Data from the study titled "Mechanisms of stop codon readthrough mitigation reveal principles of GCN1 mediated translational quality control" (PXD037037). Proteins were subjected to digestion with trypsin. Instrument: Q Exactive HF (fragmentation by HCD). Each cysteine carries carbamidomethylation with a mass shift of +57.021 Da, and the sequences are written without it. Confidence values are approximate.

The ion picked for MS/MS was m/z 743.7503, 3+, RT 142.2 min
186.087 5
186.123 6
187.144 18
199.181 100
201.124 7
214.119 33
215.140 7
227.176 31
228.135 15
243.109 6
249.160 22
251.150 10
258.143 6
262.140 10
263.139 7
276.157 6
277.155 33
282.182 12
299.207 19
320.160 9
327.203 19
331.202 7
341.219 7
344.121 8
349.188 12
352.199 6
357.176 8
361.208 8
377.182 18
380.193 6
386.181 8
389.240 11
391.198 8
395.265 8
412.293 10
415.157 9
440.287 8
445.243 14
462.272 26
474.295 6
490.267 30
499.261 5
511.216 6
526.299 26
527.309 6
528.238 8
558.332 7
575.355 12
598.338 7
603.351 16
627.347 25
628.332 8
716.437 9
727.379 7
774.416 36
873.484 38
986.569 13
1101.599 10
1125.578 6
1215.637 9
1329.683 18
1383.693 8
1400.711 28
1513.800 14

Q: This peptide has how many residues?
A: The peptide is 20 residues long.

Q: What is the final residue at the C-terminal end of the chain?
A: That is lysine (K).

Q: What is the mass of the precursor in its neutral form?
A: A neutral mass of 2228.229 Da follows from (m/z − 1.00728) × 3.

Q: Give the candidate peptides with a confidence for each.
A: LLGGVYLIANNDIVFTHLEK
P(correct): 0.99

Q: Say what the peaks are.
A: a2 (199.181) | y7 (873.484) | y6 (774.416) | internal YL (277.155) | internal GGV (214.119) | b2 (227.176) | y12 (1400.711) | y4 (526.299) | y5 (627.347) | internal YL-CO (249.160) | internal LGGV (327.203) | y11 (1329.683) | internal GGVY (377.182) | b6 (603.351) | internal LGG (228.135) | y13 (1513.800) | y8 (986.569) | a6 (575.355) | y3 (389.240) | a5 (412.293) | internal HL (251.150) | y9 (1101.599) | y10 (1215.637) | internal ANND (415.157) | b7 (716.437) | internal GVY (320.160) | internal NND (344.121) | y12-NH3 (1383.693) | internal FTH (386.181) | b5 (440.287) | internal VY (263.139) | b4 (341.219) | internal THL (352.199) | internal HLE (380.193) | y2-H2O (258.143) | y2 (276.157) | internal AN (186.087)

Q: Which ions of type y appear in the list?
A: y2, y3, y4, y5, y6, y7, y8, y9, y10, y11, y12 and y13.

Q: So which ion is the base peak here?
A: That peak, m/z 199.181, is a2: the first 2 residues (LL), charge 1+, minus CO.

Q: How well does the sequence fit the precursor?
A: The error is +3.8 ppm relative to the theoretical m/z of 743.7474.